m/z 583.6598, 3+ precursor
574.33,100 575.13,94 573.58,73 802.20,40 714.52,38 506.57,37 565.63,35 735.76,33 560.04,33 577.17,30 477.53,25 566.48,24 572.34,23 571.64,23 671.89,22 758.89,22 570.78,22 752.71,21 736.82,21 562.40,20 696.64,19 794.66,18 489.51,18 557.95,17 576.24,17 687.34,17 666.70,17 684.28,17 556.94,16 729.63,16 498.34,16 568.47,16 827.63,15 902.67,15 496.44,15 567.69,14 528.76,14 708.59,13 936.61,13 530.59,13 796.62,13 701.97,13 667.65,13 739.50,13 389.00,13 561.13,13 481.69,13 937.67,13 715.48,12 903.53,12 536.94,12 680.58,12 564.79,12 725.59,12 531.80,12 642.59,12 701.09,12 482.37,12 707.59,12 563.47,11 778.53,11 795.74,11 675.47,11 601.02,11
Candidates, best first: {"REDLAELQQGIHLVK": 0.95}
Measured neutral mass: 1747.958 Da
Order not fixed by the main ion series: R1-E6, L7-G10, H12-V14
Interpreted peaks:
b(14)(2+) 802.20
b(6) 714.52
b(10)(2+) 570.78
y(4) 496.44
b(6) isotope 715.48

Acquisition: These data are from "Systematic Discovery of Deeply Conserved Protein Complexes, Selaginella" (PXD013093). The sample analysed here came from Selaginella moellendorffii. Sample conditions: run type: fraction series; material: green tissue; extract: native protein extract, size exclusion chromatography; fraction: SEC fraction 04. The protease used was trypsin. The spectra were recorded on Orbitrap Fusion Lumos. MS2 resolution: low (0.5 m/z tolerance).